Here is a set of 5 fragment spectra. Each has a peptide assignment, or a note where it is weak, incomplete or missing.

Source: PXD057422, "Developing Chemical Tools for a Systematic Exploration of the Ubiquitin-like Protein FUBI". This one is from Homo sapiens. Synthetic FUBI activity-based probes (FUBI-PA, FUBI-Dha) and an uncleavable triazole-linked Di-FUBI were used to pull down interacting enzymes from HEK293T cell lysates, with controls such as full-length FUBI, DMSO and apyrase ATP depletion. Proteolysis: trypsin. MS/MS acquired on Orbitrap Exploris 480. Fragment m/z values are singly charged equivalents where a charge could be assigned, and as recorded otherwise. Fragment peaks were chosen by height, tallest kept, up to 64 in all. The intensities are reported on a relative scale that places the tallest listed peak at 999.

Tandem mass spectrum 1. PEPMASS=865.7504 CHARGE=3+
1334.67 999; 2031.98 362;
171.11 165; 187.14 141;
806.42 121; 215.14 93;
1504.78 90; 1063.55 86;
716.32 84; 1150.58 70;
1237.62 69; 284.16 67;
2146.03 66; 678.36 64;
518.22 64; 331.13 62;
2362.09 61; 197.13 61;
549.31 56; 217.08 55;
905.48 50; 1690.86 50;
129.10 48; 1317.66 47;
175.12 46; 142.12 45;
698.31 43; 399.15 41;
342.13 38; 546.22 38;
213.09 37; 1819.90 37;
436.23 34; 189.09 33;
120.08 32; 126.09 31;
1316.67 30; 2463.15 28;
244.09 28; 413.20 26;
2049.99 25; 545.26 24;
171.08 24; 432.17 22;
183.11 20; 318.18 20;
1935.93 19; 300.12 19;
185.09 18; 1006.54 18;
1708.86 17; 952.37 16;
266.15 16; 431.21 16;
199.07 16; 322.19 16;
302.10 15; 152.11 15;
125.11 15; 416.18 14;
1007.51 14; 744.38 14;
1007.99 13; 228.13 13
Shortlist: {"ITSENPDEGFK(+42.01)PSSGTVQELNFR with an M+1 precursor": "high, 99%"}
Bonds covered: 17 of 22
Peak annotations:
m/z 120.08: immonium F
m/z 126.09: immonium K(ac)-NH3
m/z 171.08: internal-TS-H2O
m/z 175.12: y1
m/z 185.09: internal-PS
m/z 187.14: a2
m/z 189.09: internal-TS
m/z 197.13: b2-H2O
m/z 199.07: internal-SE-H2O
m/z 213.09: internal-PD
m/z 215.14: b2
m/z 217.08: internal-SE
m/z 228.13: internal-VQ
m/z 244.09: internal-EN
m/z 284.16: b3-H2O
m/z 302.10: internal-DEG
m/z 318.18: internal-FK(+42.01)
m/z 322.19: y2
m/z 331.13: internal-SEN
m/z 342.13: internal-PDE
m/z 399.15: internal-PDEG
m/z 413.20: b4-H2O
m/z 431.21: b4
m/z 432.17: internal-TSEN
m/z 436.23: y3
m/z 545.26: b5
m/z 546.22: internal-PDEGF
m/z 549.31: y4
m/z 678.36: y5
m/z 716.32: internal-PDEGFK(+42.01)
m/z 744.38: y13-NH3++
m/z 806.42: y6
m/z 905.48: y7
m/z 1006.54: y8
m/z 1063.55: y9
m/z 1150.58: y10
m/z 1237.62: y11
m/z 1316.67: y12-H2O
m/z 1317.66: y12-NH3
m/z 1334.67: y12
m/z 1504.78: y13
m/z 1690.86: y15-H2O
m/z 1708.86: y15
m/z 1819.90: y16-H2O
m/z 1935.93: y17-NH3
m/z 2031.98: y18-H2O
m/z 2049.99: y18
m/z 2146.03: y19-H2O
m/z 2362.09: y21-H2O
m/z 2463.15: y22-H2O

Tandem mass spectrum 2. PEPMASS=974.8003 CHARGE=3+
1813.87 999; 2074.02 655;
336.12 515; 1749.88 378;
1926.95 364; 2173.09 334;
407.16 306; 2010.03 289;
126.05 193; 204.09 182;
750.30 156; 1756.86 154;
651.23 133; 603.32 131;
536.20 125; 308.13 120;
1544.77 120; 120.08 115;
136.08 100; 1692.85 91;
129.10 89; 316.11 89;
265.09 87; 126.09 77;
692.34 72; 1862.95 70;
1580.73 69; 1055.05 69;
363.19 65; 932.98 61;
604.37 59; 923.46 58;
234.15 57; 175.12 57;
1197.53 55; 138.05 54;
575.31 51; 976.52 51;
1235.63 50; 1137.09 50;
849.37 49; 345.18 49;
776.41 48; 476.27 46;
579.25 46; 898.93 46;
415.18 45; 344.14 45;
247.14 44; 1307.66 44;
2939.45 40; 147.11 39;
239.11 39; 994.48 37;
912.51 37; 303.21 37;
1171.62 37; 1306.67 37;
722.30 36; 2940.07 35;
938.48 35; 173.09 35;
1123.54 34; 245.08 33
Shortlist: {"C(+47.98)LAAEDVVFIGPDTHAIQAM(+15.99)GDKIESK": "fairly high, 85%", "something unlisted": "very low, 15%"}
Bonds covered: 20 of 26
Peak annotations:
m/z 120.08: immonium F
m/z 129.10: y1-H2O
m/z 147.11: y1
m/z 173.09: y3-H2O++
m/z 234.15: y2
m/z 239.11: internal-TH
m/z 245.08: internal-ED
m/z 247.14: internal-VF
m/z 265.09: b2
m/z 308.13: a3
m/z 316.11: internal-AED
m/z 336.12: b3
m/z 344.14: internal-EDV
m/z 345.18: y3-H2O
m/z 363.19: y3
m/z 407.16: b4
m/z 415.18: internal-AEDV
m/z 476.27: y4
m/z 536.20: b5
m/z 604.37: y5
m/z 651.23: b6
m/z 722.30: a7
m/z 750.30: b7
m/z 776.41: y7
m/z 849.37: b8
m/z 898.93: y17-NH3++
m/z 994.48: y9
m/z 1235.63: y11
m/z 1306.67: y12
m/z 1544.77: y14
m/z 1692.85: y16-CH4SO
m/z 1749.88: y17-CH4SO
m/z 1756.86: y16
m/z 1813.87: y17
m/z 1862.95: y18-CH4SO
m/z 1926.95: y18
m/z 2010.03: y19-CH4SO
m/z 2074.02: y19
m/z 2173.09: y20

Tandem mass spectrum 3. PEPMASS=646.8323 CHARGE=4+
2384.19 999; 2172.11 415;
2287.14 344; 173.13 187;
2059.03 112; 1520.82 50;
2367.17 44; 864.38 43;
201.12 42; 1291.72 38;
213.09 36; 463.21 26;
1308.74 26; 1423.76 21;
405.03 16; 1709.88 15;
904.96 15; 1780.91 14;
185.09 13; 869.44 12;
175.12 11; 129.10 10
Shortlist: {"SLPDLGLRQENIRIN(+0.98)GC(+57.02)AIQC(+57.02)R": "medium, 70%", "SLPDLGLRQEN(+0.98)IRINGC(+57.02)AIQC(+57.02)R": "very low, 10%", "SLPDLGLRQ(+0.98)ENIRINGC(+57.02)AIQC(+57.02)R": "very low, 5%", "something unlisted": "very low, 15%"}
Positional isomers that this scan does not fully resolve.
Peak annotations, assuming the first:
m/z 173.13: a2
m/z 175.12: y1
m/z 185.09: internal-PD-CO
m/z 201.12: b2
m/z 213.09: internal-PD
m/z 463.21: y3
m/z 864.38: y7
m/z 2059.03: y17
m/z 2172.11: y18
m/z 2287.14: y19
m/z 2367.17: y20-NH3
m/z 2384.19: y20

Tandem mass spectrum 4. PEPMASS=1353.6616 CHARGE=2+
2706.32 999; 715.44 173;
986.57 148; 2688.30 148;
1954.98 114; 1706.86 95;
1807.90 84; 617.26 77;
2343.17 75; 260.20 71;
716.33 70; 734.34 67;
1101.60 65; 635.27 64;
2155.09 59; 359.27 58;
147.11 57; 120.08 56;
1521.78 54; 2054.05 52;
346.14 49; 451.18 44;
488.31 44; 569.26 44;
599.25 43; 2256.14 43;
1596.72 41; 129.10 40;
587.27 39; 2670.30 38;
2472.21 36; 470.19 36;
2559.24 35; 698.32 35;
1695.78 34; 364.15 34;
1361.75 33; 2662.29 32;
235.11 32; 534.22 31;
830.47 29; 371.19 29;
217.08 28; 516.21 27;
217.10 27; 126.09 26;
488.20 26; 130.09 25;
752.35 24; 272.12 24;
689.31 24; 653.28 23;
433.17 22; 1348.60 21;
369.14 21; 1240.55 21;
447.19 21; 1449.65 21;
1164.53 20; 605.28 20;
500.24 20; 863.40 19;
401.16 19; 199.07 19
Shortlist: {"FSESTTVFTGQC(+57.02)FIDRNGK(+43.01)EVLK": "fairly high, 90%"}
Bonds covered: 18 of 22
Peak annotations:
m/z 120.08: immonium F
m/z 129.10: y1-H2O
m/z 130.09: y1-NH3
m/z 147.11: y1
m/z 199.07: internal-SE-H2O
m/z 217.08: internal-SE
m/z 217.10: b2-H2O
m/z 235.11: b2
m/z 260.20: y2
m/z 346.14: b3-H2O
m/z 359.27: y3
m/z 364.15: b3
m/z 433.17: b4-H2O
m/z 451.18: b4
m/z 488.31: y4
m/z 534.22: b5-H2O
m/z 635.27: b6-H2O
m/z 653.28: b6
m/z 734.34: b7-H2O
m/z 752.35: b7
m/z 830.47: y7
m/z 986.57: y8
m/z 1101.60: y9
m/z 1361.75: y11
m/z 1521.78: y12
m/z 1706.86: y14
m/z 1807.90: y15
m/z 1954.98: y16
m/z 2054.05: y17
m/z 2155.09: y18
m/z 2256.14: y19
m/z 2343.17: y20
m/z 2472.21: y21
m/z 2559.24: y22
m/z 2706.32: p

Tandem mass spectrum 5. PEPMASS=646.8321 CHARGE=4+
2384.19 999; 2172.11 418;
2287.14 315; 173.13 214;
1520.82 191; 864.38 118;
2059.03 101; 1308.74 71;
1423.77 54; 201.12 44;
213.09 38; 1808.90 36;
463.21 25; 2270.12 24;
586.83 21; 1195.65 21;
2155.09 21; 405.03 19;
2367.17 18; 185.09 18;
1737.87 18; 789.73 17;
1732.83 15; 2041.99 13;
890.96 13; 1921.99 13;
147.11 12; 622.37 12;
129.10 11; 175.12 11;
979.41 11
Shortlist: {"SLPDLGLRQENIRIN(+0.98)GC(+57.02)AIQC(+57.02)R": "fairly high, 85%", "something unlisted": "very low, 15%"}
Bonds covered: 9 of 21
Peak annotations:
m/z 173.13: a2
m/z 175.12: y1
m/z 185.09: internal-PD-CO
m/z 201.12: b2
m/z 213.09: internal-PD
m/z 463.21: y3
m/z 864.38: y7
m/z 979.41: y8
m/z 1732.83: y14
m/z 2041.99: y17-NH3
m/z 2059.03: y17
m/z 2155.09: y18-NH3
m/z 2172.11: y18
m/z 2270.12: y19-NH3
m/z 2287.14: y19
m/z 2367.17: y20-NH3
m/z 2384.19: y20